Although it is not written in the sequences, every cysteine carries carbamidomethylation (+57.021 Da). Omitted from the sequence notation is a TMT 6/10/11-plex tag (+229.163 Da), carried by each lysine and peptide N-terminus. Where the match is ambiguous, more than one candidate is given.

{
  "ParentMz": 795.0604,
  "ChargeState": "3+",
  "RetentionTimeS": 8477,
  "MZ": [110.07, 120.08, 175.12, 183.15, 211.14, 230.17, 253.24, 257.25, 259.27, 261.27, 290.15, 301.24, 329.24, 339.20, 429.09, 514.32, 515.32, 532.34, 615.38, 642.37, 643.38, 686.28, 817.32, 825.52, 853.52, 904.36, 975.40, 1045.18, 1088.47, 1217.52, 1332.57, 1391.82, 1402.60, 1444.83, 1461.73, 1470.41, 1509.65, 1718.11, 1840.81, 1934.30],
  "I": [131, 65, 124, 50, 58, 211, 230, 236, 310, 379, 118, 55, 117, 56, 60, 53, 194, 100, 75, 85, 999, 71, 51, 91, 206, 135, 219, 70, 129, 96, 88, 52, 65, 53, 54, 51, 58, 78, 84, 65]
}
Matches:
1. VWQPLQANELASMSGHDDR	0.99
Modifications: only the fixed ones | Chemical formula: C99[13C]4H160N29[15N]O33S | Explained intensity: 60% | Bonds covered: 13 of 18 | Protein: Telomerase protein component 1 (MGAL_10B006406, A0A8B6DDE1)
Ion assignments: y1 = 175.12, y2 = 290.15, y6 = 686.28, y7 = 817.32, y8 = 904.36, y9 = 975.40, y10 = 1088.47, y11 = 1217.52, y13 = 1402.60, b1 = 329.24, b2 = 515.32, b3 = 643.38, b5 = 853.52, a1 = 301.24, a3 = 615.38, a5 = 825.52, int PL-CO = 183.15, int PL = 211.14, int QPL = 339.20, immonium H = 110.07, whole tag = 230.17

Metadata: The sample comes from Mytilus galloprovincialis. Sample conditions: run type: fraction series; material: gills; mixed conditions: control, solvent control (acetone) and TDCPP 10 µg/L at 7 and 28 days; extract: high pH reversed-phase peptide fraction; fraction: fraction 7. The proteins had been digested by trypsin. These spectra were measured on LTQ Orbitrap Elite.